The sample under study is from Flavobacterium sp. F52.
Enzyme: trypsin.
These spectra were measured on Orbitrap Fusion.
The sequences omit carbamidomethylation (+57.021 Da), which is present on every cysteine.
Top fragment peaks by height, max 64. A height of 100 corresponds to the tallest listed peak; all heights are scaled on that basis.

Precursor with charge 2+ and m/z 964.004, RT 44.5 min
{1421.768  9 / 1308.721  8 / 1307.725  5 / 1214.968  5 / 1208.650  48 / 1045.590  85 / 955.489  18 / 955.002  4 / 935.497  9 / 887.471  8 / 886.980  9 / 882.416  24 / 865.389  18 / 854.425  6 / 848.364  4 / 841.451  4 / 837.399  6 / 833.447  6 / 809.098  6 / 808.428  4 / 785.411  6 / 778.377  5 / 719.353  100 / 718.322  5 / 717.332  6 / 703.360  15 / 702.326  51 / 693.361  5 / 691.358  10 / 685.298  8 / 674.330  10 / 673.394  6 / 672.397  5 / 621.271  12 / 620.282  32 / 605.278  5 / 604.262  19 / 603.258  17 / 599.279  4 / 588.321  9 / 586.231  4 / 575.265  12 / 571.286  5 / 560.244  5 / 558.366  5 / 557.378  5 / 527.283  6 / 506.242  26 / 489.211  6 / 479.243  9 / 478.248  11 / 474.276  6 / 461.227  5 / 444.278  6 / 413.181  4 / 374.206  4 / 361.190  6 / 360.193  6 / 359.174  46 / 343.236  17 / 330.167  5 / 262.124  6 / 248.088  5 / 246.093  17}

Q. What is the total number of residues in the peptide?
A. 16 amino acid residues.

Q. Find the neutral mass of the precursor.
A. It comes to 1925.993 Da, via (m/z − 1.00728) × 2.

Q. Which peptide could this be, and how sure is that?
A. MNLFNVYPLYDITPVK 99%

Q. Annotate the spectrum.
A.
| m/z | ion |
|---|---|
| 246.093 | b2 |
| 330.167 | int(DIT) |
| 343.236 | y3 |
| 359.174 | b3 |
| 360.193 | int(VYP) |
| 374.206 | int(YPL) |
| 444.278 | y4 |
| 478.248 | a4 |
| 489.211 | b4-NH3 |
| 506.242 | b4 |
| 603.258 | b5-NH3 |
| 620.282 | b5 |
| 672.397 | y6 |
| 691.358 | a6 |
| 702.326 | b6-NH3 |
| 703.360 | int(PLYDIT) |
| 719.353 | b6 |
| 841.451 | y14²⁺ |
| 854.425 | a7 |
| 865.389 | b7-NH3 |
| 882.416 | b7 |
| 955.002 | parent-H2O²⁺ |
| 955.489 | parent-NH3²⁺ |
| 1045.590 | y9 |
| 1208.650 | y10 |
| 1307.725 | y11 |
| 1308.721 | y11+i |
| 1421.768 | y12 |

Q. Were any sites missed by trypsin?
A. No.

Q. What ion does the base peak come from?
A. The ion observed at m/z 719.353 is b6. It represents the first 6 residues (MNLFNV), charge 1+.